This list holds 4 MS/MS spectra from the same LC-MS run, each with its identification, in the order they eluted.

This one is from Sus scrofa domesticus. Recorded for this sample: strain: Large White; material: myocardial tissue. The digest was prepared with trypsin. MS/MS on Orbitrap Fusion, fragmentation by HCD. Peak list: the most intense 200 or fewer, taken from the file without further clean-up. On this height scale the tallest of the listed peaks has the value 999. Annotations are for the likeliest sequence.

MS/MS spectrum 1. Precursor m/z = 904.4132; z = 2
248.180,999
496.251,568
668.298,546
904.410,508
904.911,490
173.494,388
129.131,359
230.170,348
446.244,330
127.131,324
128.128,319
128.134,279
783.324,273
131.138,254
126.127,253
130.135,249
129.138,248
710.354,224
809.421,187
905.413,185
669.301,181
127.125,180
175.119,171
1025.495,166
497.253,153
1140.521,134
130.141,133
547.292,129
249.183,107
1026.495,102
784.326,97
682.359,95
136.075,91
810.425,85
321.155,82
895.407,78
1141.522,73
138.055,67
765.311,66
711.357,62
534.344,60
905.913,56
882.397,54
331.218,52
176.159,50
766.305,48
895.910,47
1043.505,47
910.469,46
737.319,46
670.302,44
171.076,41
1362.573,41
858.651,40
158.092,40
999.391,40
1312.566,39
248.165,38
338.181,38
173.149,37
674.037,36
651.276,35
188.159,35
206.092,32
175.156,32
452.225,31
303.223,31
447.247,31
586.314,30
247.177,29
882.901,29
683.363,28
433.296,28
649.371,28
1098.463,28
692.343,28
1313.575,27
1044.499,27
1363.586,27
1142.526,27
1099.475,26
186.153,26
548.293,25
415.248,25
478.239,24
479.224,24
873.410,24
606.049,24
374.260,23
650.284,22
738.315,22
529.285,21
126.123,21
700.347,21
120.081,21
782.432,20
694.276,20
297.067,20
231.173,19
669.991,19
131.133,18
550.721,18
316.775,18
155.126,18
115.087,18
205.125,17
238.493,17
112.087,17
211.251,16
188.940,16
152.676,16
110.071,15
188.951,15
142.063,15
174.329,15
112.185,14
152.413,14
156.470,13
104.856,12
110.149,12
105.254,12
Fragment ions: y1 +R at 175.119, y2 +Y at 338.181, y4 +GT at 496.251, y6 +GD at 668.298, y7 +N[Deamidated] at 783.324, y9 +TD at 999.391, y10 +V at 1098.463, y12 +TY at 1362.573, b1 +[TMT6plex]-T at 331.218, b2 +D at 446.244, b3 +T at 547.292, b4 +Y at 710.354, b5 +V at 809.421, b6 +T at 910.469, b7 +D at 1025.495, b8 +N[Deamidated] at 1140.521, b10 +GD at 1312.566, y1-NH3 at 158.092, y2-NH3 at 321.155, y4-H2O at 478.239, y4-NH3 at 479.224, y6-H2O at 650.284, y6-NH3 at 651.276, y7-H2O at 765.311, y7-NH3 at 766.305, b3-H2O at 529.285, b4-H2O at 692.343, a1 at 303.223, a4 at 682.359, precursor-H2O++ at 895.407, precursor++ at 904.410, imm. R-NH3 at 112.087, imm. Y at 136.075, cleaved tag at 230.170, reporter ion at 126.123, reporter ion at 126.127, reporter ion at 127.125, reporter ion at 127.131, reporter ion at 128.128, reporter ion at 128.134, reporter ion at 129.131, reporter ion at 129.138, reporter ion at 130.135, reporter ion at 130.141, reporter ion at 131.133, reporter ion at 131.138, cleaved tag isotope at 231.173, b2 isotope at 447.247, y4 isotope at 497.253, b3 isotope at 548.293, y6 isotope at 669.301, y6 2nd isotope at 670.302, a4 isotope at 683.363, b4 isotope at 711.357, y7 isotope at 784.326, b5 isotope at 810.425, precursor-H2O++ isotope at 895.910, precursor++ isotope at 904.911, precursor++ 2nd isotope at 905.413, precursor++ 3rd isotope at 905.913, b7 isotope at 1026.495, y10 isotope at 1099.475, b8 isotope at 1141.522, b8 2nd isotope at 1142.526, b10 isotope at 1313.575, y12 isotope at 1363.586
ID: [TMT6plex]-TDTYVTDN[Deamidated]GDGTYR (0.99)

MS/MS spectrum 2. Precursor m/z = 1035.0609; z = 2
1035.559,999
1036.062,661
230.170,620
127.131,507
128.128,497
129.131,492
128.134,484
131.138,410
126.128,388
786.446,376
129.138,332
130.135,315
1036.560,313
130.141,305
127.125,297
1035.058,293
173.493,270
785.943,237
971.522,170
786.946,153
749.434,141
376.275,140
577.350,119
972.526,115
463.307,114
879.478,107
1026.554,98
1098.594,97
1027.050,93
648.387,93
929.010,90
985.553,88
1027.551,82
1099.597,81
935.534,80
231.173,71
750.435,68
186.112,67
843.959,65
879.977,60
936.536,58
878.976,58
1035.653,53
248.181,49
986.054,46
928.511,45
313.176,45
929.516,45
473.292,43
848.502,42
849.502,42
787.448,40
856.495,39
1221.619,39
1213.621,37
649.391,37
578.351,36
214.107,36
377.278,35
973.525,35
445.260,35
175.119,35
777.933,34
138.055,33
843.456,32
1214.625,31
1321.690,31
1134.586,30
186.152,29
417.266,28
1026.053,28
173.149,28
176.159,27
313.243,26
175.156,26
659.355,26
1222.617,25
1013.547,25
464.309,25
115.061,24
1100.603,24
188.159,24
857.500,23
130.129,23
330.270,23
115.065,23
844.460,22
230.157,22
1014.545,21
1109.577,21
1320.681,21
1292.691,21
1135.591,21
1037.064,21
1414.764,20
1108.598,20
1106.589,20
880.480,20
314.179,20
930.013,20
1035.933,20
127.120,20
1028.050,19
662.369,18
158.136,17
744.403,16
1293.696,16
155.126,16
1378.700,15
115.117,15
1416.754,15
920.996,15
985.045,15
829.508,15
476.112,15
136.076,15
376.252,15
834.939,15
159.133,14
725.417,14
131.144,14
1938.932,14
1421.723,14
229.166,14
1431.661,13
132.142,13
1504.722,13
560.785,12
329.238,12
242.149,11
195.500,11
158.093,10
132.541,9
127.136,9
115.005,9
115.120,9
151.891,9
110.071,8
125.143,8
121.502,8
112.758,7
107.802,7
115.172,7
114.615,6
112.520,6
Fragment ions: y1 +K[TMT6plex] at 376.275, y2 +S at 463.307, y3 +N at 577.350, y4 +A at 648.387, y5 +T at 749.434, y6 +V at 848.502, y7 +S at 935.534, y8 +Y at 1098.594, y9 +D at 1213.621, b5 at 856.495, b6 +D at 971.522, b7 +Y at 1134.586, b8 +S at 1221.619, b9 +V at 1320.681, b10 +T at 1421.723, a7 at 1106.589, a9 at 1292.691, precursor-H2O++ at 1026.053, precursor-NH3++ at 1026.554, precursor++ at 1035.058, imm. Y at 136.076, cleaved tag at 230.170, reporter ion at 126.128, reporter ion at 127.120, reporter ion at 127.125, reporter ion at 127.131, reporter ion at 127.136, reporter ion at 128.128, reporter ion at 128.134, reporter ion at 129.131, reporter ion at 129.138, reporter ion at 130.129, reporter ion at 130.135, reporter ion at 130.141, reporter ion at 131.138, reporter ion at 131.144, reporter ion isotope at 132.142, cleaved tag isotope at 231.173, y1 isotope at 377.278, y2 isotope at 464.309, y3 isotope at 578.351, y4 isotope at 649.391, y5 isotope at 750.435, y6 isotope at 849.502, b5 isotope at 857.500, y7 isotope at 936.536, b6 isotope at 972.526, b6 2nd isotope at 973.525, precursor-NH3++ isotope at 1027.050, precursor-NH3++ 2nd isotope at 1027.551, precursor-NH3++ 3rd isotope at 1028.050, y8 isotope at 1099.597, y8 2nd isotope at 1100.603, b7 isotope at 1135.591, y9 isotope at 1214.625, b8 isotope at 1222.617, a9 isotope at 1293.696, b9 isotope at 1321.690
ID: [TMT6plex]-IVADK[Succinyl]DYSVTANSK[TMT6plex] (0.90)

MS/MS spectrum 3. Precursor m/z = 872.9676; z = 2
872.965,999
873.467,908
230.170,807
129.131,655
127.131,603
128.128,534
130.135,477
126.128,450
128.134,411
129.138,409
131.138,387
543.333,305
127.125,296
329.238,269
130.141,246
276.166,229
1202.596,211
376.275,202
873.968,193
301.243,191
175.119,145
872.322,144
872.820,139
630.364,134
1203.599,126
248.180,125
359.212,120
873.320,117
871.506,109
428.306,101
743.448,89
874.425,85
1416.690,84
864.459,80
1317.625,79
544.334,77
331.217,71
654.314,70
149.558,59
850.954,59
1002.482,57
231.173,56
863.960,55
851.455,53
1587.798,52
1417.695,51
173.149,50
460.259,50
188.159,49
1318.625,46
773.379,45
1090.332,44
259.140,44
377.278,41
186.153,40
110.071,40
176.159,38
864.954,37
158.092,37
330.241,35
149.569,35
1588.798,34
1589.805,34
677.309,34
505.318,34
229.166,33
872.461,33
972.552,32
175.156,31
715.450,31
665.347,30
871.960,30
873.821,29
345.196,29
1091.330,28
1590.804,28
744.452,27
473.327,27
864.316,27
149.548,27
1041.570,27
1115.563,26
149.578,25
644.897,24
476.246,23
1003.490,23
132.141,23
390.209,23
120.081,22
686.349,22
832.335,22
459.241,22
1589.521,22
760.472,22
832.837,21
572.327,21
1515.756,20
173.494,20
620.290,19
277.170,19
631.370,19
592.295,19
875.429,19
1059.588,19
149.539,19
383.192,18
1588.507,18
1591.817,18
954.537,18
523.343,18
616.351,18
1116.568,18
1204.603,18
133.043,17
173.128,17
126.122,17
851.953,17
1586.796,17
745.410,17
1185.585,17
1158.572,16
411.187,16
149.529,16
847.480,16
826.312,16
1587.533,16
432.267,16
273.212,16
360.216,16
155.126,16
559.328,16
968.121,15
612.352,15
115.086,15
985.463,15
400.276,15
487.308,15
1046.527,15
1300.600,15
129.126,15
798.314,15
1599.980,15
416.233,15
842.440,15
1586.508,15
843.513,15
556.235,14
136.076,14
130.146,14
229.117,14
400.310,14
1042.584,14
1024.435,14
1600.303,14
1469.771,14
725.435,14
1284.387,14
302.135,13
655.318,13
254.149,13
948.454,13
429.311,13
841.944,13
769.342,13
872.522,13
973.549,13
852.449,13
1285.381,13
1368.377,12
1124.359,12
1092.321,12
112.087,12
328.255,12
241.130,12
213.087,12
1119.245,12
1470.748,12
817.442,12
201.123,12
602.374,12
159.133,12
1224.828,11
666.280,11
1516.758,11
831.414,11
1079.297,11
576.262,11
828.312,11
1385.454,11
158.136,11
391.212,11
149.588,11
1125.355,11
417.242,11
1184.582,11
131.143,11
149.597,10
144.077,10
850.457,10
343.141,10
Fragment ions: y1 +R at 175.119, y2 +T at 276.166, y4 +AE at 476.246, y6 +LD[Dehydrated] at 686.349, y7 +S at 773.379, y9 +QT at 1002.482, y10 +L at 1115.563, y11 +S at 1202.596, y12 +D at 1317.625, y13 +V at 1416.690, b1 +[TMT6plex]-V at 329.238, b2 +V at 428.306, b3 +D at 543.333, b4 +S at 630.364, b5 +L at 743.448, b7 +QT at 972.552, b8 +S at 1059.588, b12 at 1469.771, y1-NH3 at 158.092, y2-NH3 at 259.140, y5-NH3 at 556.235, y9-NH3 at 985.463, y11-H2O at 1184.582, y12-NH3 at 1300.600, b4-H2O at 612.352, b5-H2O at 725.435, b7-H2O at 954.537, b8-H2O at 1041.570, a1 at 301.243, a2 at 400.310, a4 at 602.374, a5 at 715.450, precursor-H2O++ at 863.960, precursor-NH3++ at 864.459, precursor++ at 872.965, internal-SL-CO at 173.128, internal-SL at 201.123, internal-VDS at 302.135, internal-LD[Dehydrated]AE at 411.187, imm. R-NH3 at 112.087, cleaved tag at 230.170, reporter ion at 126.122, reporter ion at 126.128, reporter ion at 127.125, reporter ion at 127.131, reporter ion at 128.128, reporter ion at 128.134, reporter ion at 129.126, reporter ion at 129.131, reporter ion at 129.138, reporter ion at 130.135, reporter ion at 130.141, reporter ion at 130.146, reporter ion at 131.138, reporter ion at 131.143, reporter ion isotope at 132.141, cleaved tag isotope at 231.173, y2 isotope at 277.170, b1 isotope at 330.241, b2 isotope at 429.311, b3 isotope at 544.334, b4 isotope at 631.370, b5 isotope at 744.452, precursor-NH3++ isotope at 864.954, precursor++ isotope at 873.467, precursor++ 2nd isotope at 873.968, b7 isotope at 973.549, y9 isotope at 1003.490, y10 isotope at 1116.568, y11 isotope at 1203.599, y11 2nd isotope at 1204.603, y12 isotope at 1318.625, y13 isotope at 1417.695
ID: [TMT6plex]-VVDSLQTSLD[Dehydrated]AETR (0.85)

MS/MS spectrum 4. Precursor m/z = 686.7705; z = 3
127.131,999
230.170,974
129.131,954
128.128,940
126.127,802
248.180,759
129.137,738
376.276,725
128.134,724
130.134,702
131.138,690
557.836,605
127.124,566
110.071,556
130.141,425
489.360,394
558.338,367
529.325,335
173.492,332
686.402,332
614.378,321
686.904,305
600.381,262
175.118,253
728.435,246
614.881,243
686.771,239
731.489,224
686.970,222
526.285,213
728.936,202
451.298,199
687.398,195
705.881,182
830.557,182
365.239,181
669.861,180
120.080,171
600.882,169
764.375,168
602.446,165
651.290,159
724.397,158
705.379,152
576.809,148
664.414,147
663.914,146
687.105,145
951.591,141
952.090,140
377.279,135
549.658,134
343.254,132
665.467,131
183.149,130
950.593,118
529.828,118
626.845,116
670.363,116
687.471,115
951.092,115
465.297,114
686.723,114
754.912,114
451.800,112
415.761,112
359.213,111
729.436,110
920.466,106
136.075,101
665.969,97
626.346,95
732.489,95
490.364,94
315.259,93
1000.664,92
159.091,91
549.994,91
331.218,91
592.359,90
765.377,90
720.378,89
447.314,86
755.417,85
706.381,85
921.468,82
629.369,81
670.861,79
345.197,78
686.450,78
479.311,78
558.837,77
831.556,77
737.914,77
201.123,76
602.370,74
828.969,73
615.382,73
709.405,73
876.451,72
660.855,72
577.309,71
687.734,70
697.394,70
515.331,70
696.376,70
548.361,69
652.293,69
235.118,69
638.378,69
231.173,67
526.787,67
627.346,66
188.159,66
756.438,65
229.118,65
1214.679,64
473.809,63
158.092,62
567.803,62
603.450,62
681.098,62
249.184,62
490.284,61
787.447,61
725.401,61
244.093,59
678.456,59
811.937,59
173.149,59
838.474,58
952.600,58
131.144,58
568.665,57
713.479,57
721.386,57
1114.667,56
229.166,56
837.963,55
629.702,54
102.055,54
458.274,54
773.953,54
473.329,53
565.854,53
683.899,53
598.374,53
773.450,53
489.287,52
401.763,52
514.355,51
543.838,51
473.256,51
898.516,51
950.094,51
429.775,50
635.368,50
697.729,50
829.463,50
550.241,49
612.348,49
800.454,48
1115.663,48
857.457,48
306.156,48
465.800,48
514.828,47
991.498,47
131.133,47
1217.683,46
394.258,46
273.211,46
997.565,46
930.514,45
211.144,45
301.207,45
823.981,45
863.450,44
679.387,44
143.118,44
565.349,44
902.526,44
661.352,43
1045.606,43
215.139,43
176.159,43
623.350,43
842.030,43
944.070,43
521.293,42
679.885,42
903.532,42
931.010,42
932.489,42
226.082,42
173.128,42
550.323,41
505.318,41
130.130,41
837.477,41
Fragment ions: y1 +K[TMT6plex] at 376.276, y2 +L at 489.360, y3 +I at 602.446, y4 +E at 731.489, y5 +V at 830.557, y7 +GI at 1000.664, b1 +[TMT6plex]-E at 359.213, b3++ +K[TMT6plex]N at 415.761, b4++ +V at 465.297, b5++ +Q at 529.325, b6 +G at 1114.667, b6++ at 557.836, b7++ +I at 614.378, b8++ +V at 663.914, b9++ +E at 728.435, y4-H2O at 713.479, a1 at 331.218, imm. E at 102.055, cleaved tag at 230.170, reporter ion at 126.127, reporter ion at 127.124, reporter ion at 127.131, reporter ion at 128.128, reporter ion at 128.134, reporter ion at 129.131, reporter ion at 129.137, reporter ion at 130.130, reporter ion at 130.134, reporter ion at 130.141, reporter ion at 131.133, reporter ion at 131.138, reporter ion at 131.144, cleaved tag isotope at 231.173, y1 isotope at 377.279, b4++ isotope at 465.800, y2 isotope at 490.364, b5++ isotope at 529.828, b6++ isotope at 558.338, b6++ 2nd isotope at 558.837, y3 isotope at 603.450, b7++ isotope at 614.881, b7++ 2nd isotope at 615.382, b8++ isotope at 664.414, b9++ isotope at 728.936, b9++ 2nd isotope at 729.436, y4 isotope at 732.489, y5 isotope at 831.556, b6 isotope at 1115.663
ID: [TMT6plex]-EK[TMT6plex]NVQGIVEILK[TMT6plex] via the M+1 peak (0.99)